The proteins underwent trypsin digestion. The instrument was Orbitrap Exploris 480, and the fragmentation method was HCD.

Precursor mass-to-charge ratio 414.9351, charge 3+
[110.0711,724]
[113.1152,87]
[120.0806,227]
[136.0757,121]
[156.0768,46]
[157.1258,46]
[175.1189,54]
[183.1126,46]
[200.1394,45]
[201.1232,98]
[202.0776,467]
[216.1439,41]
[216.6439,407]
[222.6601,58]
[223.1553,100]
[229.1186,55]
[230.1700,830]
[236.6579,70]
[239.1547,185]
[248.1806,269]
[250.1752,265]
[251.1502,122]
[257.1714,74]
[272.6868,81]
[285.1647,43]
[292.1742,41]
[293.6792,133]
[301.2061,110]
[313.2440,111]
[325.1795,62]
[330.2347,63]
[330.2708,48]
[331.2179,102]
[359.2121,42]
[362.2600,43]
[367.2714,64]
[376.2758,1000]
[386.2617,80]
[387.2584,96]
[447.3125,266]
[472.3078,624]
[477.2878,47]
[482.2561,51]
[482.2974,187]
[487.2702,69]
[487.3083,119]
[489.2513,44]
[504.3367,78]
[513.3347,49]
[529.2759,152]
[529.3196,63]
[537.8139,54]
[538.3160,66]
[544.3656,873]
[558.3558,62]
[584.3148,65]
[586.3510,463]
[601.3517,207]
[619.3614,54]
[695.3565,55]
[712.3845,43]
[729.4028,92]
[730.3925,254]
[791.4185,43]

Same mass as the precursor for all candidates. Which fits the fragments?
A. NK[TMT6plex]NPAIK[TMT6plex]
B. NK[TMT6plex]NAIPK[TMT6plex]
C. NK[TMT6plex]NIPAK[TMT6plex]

C

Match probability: 0.90
Fragment ions:
376.2758	y1+
544.3656	y3+
230.1700	whole tag
472.3078	b2+
586.3510	b3+
447.3125	y2+
293.6792	b3++
272.6868	y3++
236.6579	b2++
558.3558	a3+
285.1647	b3-NH3++